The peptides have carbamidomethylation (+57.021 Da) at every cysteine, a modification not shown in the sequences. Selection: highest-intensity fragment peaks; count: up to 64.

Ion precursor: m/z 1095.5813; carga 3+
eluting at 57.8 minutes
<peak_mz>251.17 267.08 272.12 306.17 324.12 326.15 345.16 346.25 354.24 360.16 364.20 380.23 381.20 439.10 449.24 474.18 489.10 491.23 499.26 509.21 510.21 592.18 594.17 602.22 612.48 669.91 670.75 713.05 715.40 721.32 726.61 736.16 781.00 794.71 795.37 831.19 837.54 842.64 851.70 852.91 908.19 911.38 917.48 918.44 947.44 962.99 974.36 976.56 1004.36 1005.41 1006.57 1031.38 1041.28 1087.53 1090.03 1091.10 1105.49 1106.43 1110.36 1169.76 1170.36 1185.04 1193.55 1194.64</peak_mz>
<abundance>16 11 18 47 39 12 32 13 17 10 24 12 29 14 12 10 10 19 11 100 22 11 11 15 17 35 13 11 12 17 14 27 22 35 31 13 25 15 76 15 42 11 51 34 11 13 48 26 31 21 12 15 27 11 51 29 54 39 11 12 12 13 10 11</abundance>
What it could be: {"HGEGKPDLLYIDLHLIHEVTSPQAFEGLR": "90%"}
Mods: none; Formula: C149H230N40O44; Monoisotopic mass: 3283.6990 Da; Error: +7.0 ppm; Explained intensity: 58%; Bond coverage: 16 of 28; Species: Bacillus subtilis; Order not shown by the fragments: H1-E3, P6-D7, Y10-I11, L13-H14, P22-E26, G27-R29
Identified fragments:
- 509.21: b5
- 851.70: b15++
- 1105.49: y10
- 917.48: y8
- 974.36: y17++
- 908.19: b16++
- 324.12: b3
- 1106.43: y10 isotope
- 669.91: b12++
- 794.71: b14++
- 918.44: y8 isotope
- 345.16: y3
- 1004.36: y9
- 381.20: b4
- 1041.28: b18++
- 976.56: b17++
- 510.21: b5 isotope
- 1005.41: y9 isotope
- 491.23: b5-H2O
- 721.32: b7
- 612.48: b11++
- 842.64: b15-H2O++
- 1185.04: b21++
- 1169.76: y20++
- 947.44: b9
- 1087.53: y10-H2O
- 474.18: y4 or b9++

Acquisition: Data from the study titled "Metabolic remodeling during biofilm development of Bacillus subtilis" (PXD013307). The sample analysed here came from Bacillus subtilis subsp. subtilis NCIB 3610 = ATCC 6051 = DSM 10. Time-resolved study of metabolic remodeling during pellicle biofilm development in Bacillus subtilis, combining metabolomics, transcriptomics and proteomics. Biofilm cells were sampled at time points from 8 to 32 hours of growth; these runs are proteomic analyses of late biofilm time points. Conditions of this sample: strain: NCIB 3610; material: pellicle biofilm cells; time: 32 h. The digest was prepared with trypsin. Peptides were fragmented with HCD. The fragment scans are low resolution (about ±0.5 m/z).